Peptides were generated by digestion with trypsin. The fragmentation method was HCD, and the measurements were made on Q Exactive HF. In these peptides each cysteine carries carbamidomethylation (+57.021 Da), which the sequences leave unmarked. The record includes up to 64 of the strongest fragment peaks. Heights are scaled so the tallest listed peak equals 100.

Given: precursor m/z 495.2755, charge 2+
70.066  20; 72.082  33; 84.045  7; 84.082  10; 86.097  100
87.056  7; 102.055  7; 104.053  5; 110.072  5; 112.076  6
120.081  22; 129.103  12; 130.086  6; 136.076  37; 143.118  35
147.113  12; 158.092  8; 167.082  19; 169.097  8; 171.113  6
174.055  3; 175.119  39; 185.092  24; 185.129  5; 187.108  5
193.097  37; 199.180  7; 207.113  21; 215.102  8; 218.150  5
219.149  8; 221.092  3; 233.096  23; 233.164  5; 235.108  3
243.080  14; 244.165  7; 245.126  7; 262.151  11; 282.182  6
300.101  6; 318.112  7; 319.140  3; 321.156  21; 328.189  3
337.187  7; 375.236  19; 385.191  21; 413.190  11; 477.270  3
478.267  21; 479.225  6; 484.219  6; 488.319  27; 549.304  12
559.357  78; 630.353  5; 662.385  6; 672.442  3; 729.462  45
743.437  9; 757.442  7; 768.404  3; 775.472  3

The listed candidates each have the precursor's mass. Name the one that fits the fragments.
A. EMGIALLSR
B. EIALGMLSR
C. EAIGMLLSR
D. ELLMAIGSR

EMGIALLSR, candidate A.

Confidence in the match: 99%
Marked peaks: y1 (175.119) | y2 (262.151) | y3 (375.236) | y4 (488.319) | y5 (559.357) | y6 (672.442) | y7 (729.462) | b3 (318.112) | y1-NH3 (158.092) | y2-NH3 (245.126) | b2-H2O (243.080) | b3-H2O (300.101) | b4-H2O (413.190) | b5-H2O (484.219) | a1 (102.055) | a2 (233.096) | int GI-CO (143.118) | int GI (171.113) | int IA (185.129) | imm. E-H2O (84.045) | imm. L/I (86.097) | imm. M (104.053)